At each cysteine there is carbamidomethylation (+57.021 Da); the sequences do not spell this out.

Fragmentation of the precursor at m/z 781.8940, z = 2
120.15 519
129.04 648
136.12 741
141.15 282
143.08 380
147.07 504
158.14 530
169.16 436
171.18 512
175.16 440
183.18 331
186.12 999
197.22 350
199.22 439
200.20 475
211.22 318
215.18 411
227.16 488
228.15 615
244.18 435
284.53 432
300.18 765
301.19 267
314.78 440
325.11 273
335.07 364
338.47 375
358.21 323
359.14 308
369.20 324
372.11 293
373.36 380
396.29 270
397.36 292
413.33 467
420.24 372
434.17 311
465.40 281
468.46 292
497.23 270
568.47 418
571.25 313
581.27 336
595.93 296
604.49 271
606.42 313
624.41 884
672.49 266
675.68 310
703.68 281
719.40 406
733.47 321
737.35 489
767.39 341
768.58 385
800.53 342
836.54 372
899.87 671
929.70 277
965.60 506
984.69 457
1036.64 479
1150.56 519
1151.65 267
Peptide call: NANINAEVIGFSGEK - confident, 99%
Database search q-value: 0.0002; From protein: Flagellum-specific ATP synthase (fliI, P57178); Location: 76-90; Neutral mass: 1561.773 Da; Stretches of unproven order: N1-A2, G10-F11, S12-E14
Annotated peaks:
ion	m/z
imm F	120.15
y1	147.07
a2	158.14
b2-NH3	169.16
b2	186.12
b3	300.18
y7++	369.20
b4-NH3	396.29
b4	413.33
y4	420.24
b6-NH3	581.27
y6	624.41
y7	737.35
y8	836.54
y9	965.60
y10	1036.64
y11	1150.56
y11 13C	1151.65

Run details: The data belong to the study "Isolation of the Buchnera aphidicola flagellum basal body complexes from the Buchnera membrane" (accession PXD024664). Biological source: Buchnera aphidicola str. APS (Acyrthosiphon pisum). Tests a procedure to isolate flagellum basal body complexes from the membrane of the aphid endosymbiont Buchnera aphidicola. Samples were taken at five successive purification steps (lysate, pH 10, first spin, third spin, final pellet) and analysed by proteomics to follow the enrichment of flagellum-related proteins. Recorded for this sample: strain: APS (symbiont of Acyrthosiphon pisum); material: Buchnera cells isolated from pea aphids; host: Acyrthosiphon pisum line LSR1, 4th instar. Proteolysis was carried out with trypsin. Instrument = Orbitrap Fusion. Fragment tolerance: 0.5 m/z.